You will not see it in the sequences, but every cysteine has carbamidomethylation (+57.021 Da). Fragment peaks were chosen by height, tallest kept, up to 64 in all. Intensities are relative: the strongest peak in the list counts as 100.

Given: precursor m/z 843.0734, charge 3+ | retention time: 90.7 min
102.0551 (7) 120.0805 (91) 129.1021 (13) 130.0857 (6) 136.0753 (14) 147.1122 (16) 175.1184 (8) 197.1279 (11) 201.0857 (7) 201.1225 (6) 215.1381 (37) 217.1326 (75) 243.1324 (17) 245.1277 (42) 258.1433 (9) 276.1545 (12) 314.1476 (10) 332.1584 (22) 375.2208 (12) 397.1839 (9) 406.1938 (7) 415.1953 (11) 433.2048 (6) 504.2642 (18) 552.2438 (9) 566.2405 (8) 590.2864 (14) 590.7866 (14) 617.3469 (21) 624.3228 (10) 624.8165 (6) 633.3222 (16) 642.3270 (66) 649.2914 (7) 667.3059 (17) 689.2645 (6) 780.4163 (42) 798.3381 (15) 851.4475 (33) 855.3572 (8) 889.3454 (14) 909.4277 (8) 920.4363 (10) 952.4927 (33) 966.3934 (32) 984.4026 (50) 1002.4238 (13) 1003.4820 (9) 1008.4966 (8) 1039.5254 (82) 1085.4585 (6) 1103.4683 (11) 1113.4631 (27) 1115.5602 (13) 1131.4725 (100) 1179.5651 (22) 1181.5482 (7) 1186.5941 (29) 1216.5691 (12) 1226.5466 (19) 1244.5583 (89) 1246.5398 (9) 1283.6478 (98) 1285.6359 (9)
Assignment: EIAESHMGEFLPFSTAYLEVEK
Est. probability: 99%
Error: -0.2 ppm | Explained intensity: 83% | Backbone bonds with an ion: 17 of 21 | Taxon: Marchantia polymorpha | Measured neutral mass: 2526.198 Da | Order not fixed by the main ion series: E1-I2, A3-H6
Peak assignments: 102.06 -> a1 | 120.08 -> Imm-F | 129.10 -> y1-H2O | 130.09 -> y1-NH3 | 136.08 -> Imm-Y | 147.11 -> y1 | 201.09 -> int AE | 215.14 -> a2 | 217.13 -> int PF-CO | 243.13 -> b2 | 245.13 -> int PF | 258.14 -> y2-H2O | 276.15 -> y2 | 314.15 -> int PFS-H2O | 332.16 -> int PFS | 375.22 -> y3 | 406.19 -> int YLE | 433.20 -> int PFST | 504.26 -> y4 | 566.24 -> b10++ | 617.35 -> y5 | 633.32 -> y11-H2O++ | 642.33 -> y11++ | 649.29 -> b6-H2O | 667.31 -> b6 | 780.42 -> y6 | 798.34 -> b7 | 851.45 -> y7 | 855.36 -> b8 | 952.49 -> y8 | 966.39 -> b9-H2O | 984.40 -> b9 | 1039.53 -> y9 | 1113.46 -> b10-H2O | 1131.47 -> b10 | 1186.59 -> y10 | 1216.57 -> a11 | 1226.55 -> b11-H2O | 1244.56 -> b11 | 1283.65 -> y11

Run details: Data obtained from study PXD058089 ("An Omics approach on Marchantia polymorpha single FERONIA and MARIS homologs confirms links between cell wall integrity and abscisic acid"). Organism: Marchantia polymorpha. Sample details: run type: fraction series; material: thallus with rhizoids; pooled conditions: Tak-1, Tak-2, Mpfer-1, Mpmri-1; extract: strong cation exchange fractionation; fraction: SCX fraction 7. Digestion protease: trypsin. Acquired on Q Exactive Plus with HCD.